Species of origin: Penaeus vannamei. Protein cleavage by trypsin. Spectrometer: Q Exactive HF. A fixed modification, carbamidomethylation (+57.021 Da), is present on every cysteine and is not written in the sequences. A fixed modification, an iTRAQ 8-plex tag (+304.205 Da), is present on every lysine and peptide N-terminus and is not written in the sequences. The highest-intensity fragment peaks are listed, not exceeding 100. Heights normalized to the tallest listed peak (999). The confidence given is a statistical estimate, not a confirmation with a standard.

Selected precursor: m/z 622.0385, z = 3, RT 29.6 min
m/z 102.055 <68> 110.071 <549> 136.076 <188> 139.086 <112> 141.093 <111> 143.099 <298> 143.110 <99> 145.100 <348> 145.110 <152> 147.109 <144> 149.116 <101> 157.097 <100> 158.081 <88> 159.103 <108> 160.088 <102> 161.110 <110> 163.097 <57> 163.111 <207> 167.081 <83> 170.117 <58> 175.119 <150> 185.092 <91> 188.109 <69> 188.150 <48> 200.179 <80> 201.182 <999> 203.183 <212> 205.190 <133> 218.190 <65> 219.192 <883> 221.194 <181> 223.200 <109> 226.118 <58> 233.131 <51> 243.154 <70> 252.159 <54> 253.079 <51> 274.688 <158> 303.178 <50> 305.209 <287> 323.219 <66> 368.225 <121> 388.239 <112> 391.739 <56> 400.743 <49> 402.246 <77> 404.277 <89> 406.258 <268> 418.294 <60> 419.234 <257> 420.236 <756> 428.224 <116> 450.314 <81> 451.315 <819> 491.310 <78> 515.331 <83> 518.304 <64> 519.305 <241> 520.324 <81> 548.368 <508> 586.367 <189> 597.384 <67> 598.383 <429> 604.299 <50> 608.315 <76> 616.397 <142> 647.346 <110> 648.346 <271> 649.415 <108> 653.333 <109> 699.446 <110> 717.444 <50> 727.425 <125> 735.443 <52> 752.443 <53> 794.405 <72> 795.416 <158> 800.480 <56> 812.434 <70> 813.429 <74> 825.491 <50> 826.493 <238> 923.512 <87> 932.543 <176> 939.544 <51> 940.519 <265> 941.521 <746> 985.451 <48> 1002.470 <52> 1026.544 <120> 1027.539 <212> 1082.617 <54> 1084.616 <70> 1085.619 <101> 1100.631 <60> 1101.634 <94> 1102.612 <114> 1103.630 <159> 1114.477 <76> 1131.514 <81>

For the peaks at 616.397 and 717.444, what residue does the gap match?
Peak-to-peak difference 101.047; matches threonine (T), residue mass 101.048.

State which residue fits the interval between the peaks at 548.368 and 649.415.
It works out to 101.047, which fits threonine (T) (residue mass 101.048).

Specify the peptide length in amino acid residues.
Residue count: 12.

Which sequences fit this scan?
1. TPITTNPSVTPK	0.99

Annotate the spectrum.
y1 at 451.315, y2 at 548.368, b3-H2O at 598.383, intact tag at 305.209, b1 at 406.258, b6 at 932.543, y2^2+ at 274.688, b3 at 616.397, y3 at 649.415, b5-H2O at 800.480, b4 at 717.444

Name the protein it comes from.
Uncharacterized protein (C7M84_016820, A0A423U9E9), residues 229 to 240.

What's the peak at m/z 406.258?
m/z 406.258 is b1: the first residue (T), charge 1+.

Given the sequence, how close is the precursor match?
Taking 622.0382 as the calculated m/z, the error equals +0.5 ppm.